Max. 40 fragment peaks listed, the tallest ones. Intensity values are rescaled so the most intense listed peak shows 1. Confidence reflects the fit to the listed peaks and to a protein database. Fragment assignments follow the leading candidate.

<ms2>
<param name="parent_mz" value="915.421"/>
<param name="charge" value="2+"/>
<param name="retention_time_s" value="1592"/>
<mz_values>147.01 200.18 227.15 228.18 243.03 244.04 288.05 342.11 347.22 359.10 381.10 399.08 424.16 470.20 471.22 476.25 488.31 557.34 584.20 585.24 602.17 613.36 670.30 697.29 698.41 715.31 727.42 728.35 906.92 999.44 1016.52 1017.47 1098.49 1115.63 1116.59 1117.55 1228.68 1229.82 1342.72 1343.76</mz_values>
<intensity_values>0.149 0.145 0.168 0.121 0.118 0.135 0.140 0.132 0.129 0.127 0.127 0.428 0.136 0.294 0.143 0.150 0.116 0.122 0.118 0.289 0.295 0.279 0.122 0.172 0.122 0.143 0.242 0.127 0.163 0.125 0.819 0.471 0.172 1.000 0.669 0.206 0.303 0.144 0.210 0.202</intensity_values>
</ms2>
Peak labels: y1 147.01 | y3 347.22 | y4 476.25 | y5 613.36 | y6 727.42 | y9 1016.52 | y10 1115.63 | y11 1228.68 | y12 1342.72 | b5 488.31 | b6 602.17 | b7 715.31 | y9-NH3 999.44 | y10-NH3 1098.49 | b2-H2O 227.15 | b3-H2O 342.11 | b4-H2O 399.08 | b5-H2O 470.20 | b6-H2O 584.20 | b6-NH3 585.24 | b7-H2O 697.29 | y6 iso1 728.35 | y9 iso1 1017.47 | y10 iso1 1116.59 | y11 iso1 1229.82 | y12 iso1 1343.76
Sequence: EDDGANIVCSVNHESLK
Confidence: secure
Elemental formula: C74H120N22O30S; Calculated mass: 1828.8261 Da; Share of listed intensity explained: 79%; Backbone bonds with an ion: 9 of 16; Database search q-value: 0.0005; Organism: Mus musculus; Measured neutral mass: 1828.827 Da; Order taken from the database: E1-A5, C9-V11, S15-L16

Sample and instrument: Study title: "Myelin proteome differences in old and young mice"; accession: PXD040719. organism=Mus musculus. Sample conditions: strain: C57BL/6J; material: sciatic nerve myelin fraction (pooled nerves); extract: myelin isolated by sucrose gradient ultracentrifugation. Enzyme used for proteolysis: trypsin. Mass spectrometer Orbitrap Fusion Lumos, fragmentation HCD. MS2 resolution: low (0.5 m/z tolerance).